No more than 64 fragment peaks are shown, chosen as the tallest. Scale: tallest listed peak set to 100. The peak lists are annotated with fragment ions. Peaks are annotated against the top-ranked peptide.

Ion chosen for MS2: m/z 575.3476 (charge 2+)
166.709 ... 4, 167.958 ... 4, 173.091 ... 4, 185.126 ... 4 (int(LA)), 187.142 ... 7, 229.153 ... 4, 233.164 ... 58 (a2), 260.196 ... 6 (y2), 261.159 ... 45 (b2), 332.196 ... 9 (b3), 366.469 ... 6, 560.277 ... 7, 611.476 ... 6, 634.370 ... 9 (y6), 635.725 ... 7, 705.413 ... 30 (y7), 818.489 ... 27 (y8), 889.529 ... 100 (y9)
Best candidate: FLALASSSLLK
Match probability: 0.99
Modified residues: none | Molecular formula: C54H92N12O15 | Precursor error: +0.1 ppm | Bonds covered: 5 of 10 | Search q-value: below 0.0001 | Protein match: Nck-associated protein 1 (NCKAP1, Q9Y2A7) | Specificity: one end was not made by the enzyme | Order taken from the database: F1-L2, S6-L9, L10-K11

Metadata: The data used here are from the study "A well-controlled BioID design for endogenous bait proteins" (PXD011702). The sample analysed here came from Homo sapiens. Recorded for this sample: strain: HCT116; material: cells; treatment: doxorubicin and biotin; dose: doxorubicin 1 µM; biotin 50 µM; time: 24 h; medium: McCoy's 5A with dialyzed FBS; extract: streptavidin enrichment of biotinylated proteins. The enzyme used for digestion was trypsin. The mass spectrometer was Q Exactive. The software merged each recognised isotope cluster into one peak at charge 1.